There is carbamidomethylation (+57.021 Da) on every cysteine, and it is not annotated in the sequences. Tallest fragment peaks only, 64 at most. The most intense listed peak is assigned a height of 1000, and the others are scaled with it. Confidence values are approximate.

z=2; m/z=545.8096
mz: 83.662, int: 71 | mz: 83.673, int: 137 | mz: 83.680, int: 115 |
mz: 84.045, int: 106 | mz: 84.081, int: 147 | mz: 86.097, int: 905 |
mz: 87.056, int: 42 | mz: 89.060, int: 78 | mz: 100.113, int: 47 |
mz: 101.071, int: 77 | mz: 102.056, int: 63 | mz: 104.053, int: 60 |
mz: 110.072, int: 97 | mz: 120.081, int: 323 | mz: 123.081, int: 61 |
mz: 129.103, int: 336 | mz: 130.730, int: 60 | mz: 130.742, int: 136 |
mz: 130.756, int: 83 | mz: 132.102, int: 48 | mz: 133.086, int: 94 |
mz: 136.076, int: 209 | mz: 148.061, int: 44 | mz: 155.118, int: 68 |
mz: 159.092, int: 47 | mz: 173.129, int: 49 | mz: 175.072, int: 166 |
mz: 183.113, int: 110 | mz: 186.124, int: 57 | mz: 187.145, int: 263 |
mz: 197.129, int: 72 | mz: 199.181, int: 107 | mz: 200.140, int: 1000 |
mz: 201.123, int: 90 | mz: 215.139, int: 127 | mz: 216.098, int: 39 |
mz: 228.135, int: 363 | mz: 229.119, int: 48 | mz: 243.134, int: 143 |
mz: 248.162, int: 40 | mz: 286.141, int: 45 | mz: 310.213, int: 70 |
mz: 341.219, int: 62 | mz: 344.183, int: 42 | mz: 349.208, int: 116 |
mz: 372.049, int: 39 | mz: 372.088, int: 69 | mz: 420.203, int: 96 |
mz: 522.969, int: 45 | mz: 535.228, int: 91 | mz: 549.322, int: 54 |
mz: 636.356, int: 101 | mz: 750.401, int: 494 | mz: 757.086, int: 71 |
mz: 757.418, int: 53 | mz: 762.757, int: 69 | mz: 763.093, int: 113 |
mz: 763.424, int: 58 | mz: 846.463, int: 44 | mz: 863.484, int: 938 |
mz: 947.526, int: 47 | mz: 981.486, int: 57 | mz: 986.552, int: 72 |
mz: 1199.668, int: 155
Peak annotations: y2 +TK (248.162) | y3 +T (349.208) | y5 +SI (549.322) | y6 +S (636.356) | y7 +N (750.401) | y8 +I (863.484) | b2 +NI (228.135) | b3 +I (341.219) | y1-H2O (129.103) | y8-NH3 (846.463) | a1 (87.056) | a2 (200.140) | internal SI-CO (173.129) | internal SS (175.072) | internal SI-H2O (183.113) | internal IT-CO (187.145) | internal IT-H2O (197.129) | internal SI (201.123) | internal IT (215.139) | imm(K-NH3) (84.081) | imm(L/I) (86.097)
Putative peptide: NIINSSITTK
Estimated confidence: near certain, 99%
Monoisotopic mass: 1089.6030 Da; Precursor mass error: +1.5 ppm; Share of listed intensity explained: 60%; Cleavages seen: 6 of 9; Protein's organism: Homo sapiens; Observed mass: 1089.605 Da; Order taken from the database: N1-I2, S6-I7, T9-K10

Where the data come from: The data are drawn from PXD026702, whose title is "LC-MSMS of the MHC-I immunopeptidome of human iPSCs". In terms of species, the sample is from Homo sapiens. Cell pellets lysed in detergent buffer, MHC-I complexes immunoprecipitated with W6/32 beads, acid-eluted, peptides desalted on C18 stage tips; nanoLC C18 (56 or 106 min gradient) on Q Exactive HF, positive mode, top-20 DDA. Sample conditions: strain: Fibro-iPSC; material: cells; treatment: untreated; extract: MHC class I immunoprecipitation (W6/32). No protease step here; the peptides were measured undigested. MS instrument: Q Exactive HF.